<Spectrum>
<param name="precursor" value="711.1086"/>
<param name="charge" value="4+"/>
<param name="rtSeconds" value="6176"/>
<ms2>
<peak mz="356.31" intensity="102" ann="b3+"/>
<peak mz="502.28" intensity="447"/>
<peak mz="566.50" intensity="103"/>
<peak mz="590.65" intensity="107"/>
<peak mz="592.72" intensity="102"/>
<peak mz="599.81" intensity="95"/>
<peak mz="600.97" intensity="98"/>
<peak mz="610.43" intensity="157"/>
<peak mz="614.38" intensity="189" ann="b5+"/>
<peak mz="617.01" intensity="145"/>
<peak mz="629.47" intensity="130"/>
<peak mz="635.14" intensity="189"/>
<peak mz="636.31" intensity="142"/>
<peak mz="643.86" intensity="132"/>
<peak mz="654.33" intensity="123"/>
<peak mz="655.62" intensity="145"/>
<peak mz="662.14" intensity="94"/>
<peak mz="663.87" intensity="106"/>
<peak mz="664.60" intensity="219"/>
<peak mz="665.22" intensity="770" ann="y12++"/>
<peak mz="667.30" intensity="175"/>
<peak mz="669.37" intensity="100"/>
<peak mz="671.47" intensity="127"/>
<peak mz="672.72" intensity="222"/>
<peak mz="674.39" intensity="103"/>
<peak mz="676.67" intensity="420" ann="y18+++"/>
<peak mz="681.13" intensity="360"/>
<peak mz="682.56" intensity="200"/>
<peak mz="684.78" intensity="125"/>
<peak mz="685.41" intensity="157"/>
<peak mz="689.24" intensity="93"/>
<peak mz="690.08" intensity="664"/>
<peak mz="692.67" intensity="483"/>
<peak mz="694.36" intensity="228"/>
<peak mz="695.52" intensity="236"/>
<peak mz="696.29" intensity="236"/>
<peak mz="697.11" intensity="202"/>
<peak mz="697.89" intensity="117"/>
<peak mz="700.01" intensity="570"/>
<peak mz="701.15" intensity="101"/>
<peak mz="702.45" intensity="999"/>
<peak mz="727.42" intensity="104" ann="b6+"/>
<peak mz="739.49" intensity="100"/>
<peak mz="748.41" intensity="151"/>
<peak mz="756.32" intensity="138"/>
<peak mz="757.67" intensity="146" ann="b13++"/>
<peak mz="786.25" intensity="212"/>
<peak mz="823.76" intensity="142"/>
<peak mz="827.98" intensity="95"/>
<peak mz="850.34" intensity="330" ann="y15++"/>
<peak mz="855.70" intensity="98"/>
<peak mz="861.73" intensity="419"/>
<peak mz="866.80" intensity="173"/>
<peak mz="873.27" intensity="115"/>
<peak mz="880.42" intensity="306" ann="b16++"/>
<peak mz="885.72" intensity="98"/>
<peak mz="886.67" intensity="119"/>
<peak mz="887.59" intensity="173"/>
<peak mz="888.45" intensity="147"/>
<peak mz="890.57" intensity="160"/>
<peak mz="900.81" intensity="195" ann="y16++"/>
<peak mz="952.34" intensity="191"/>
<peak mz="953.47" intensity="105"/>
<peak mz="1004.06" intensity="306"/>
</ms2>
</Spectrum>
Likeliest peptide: NLQEEISDLTEQLGSTGK(+43.01)SIHELEK
Posterior probability: 30%
Precursor neutral mass: 2840.405 Da

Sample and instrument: Organism(s): Mus musculus. Recorded for this sample: strain: C57BL/6J; material: soleus muscle; treatment: hindlimb unloading. Cleavage enzyme: trypsin. Measured on LTQ Orbitrap Elite. Expect fragment mass errors of up to 0.5 m/z.